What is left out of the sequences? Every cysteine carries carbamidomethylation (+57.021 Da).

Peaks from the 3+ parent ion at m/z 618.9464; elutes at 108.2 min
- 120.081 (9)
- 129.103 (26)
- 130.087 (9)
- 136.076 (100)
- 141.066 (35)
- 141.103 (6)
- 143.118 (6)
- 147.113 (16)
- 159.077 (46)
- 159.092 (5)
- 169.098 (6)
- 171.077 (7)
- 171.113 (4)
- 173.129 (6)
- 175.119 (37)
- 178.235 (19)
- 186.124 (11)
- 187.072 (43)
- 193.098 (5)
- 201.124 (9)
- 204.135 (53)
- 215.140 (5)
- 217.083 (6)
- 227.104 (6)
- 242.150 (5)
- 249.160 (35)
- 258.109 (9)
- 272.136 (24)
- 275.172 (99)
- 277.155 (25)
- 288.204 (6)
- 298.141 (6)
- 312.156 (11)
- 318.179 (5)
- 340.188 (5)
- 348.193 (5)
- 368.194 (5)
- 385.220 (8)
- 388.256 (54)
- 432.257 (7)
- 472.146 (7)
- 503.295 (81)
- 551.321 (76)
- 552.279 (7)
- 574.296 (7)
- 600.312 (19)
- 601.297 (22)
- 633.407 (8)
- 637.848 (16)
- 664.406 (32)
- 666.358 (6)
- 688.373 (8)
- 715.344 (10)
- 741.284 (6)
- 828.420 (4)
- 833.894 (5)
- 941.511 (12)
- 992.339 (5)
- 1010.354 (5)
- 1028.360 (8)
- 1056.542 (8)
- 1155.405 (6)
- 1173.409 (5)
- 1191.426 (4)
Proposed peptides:
#1 GEADAMSLDGGYLYIAGK with an aluminium ion in place of three protons (+23.958 Da); the site is not settled	probable
Organism: Bos taurus
Fragment matches:
| m/z | ion |
|---|---|
| 129.10 | y1-H2O+ |
| 130.09 | y1-NH3+ |
| 136.08 | imm(Y) |
| 147.11 | y1+ |
| 159.08 | a2+ |
| 173.13 | internal SL-CO |
| 186.12 | y2-H2O+ |
| 187.07 | b2+ |
| 201.12 | internal SL |
| 204.14 | y2+ |
| 242.15 | internal IAG |
| 249.16 | internal YL-CO |
| 258.11 | b3+ |
| 275.17 | y3+ |
| 277.16 | internal YL |
| 348.19 | internal YIA |
| 388.26 | y4+ |
| 551.32 | y5+ |
| 664.41 | y6+ |
| 941.51 | y9+ |
| 1010.35 | b11-H2O+ |
| 1028.36 | b11+ |
| 1173.41 | b12-H2O+ |
| 1191.43 | b12+ |

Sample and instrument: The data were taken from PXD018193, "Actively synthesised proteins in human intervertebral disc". The sample material stems from Homo sapiens. Experimental condition: material: annulus fibrosus; clinical group: adolescent idiopathic scoliosis (young, non-degenerated); treatment: ex vivo explant culture with heavy arginine and lysine in hypoxia (1% oxygen); time: 7 days; medium: arginine- and lysine-free alpha-MEM with 10% dialysed FBS, Arg6 and Lys4. Digestion enzyme: trypsin. Instrument = Orbitrap Fusion Lumos; fragmentation = HCD.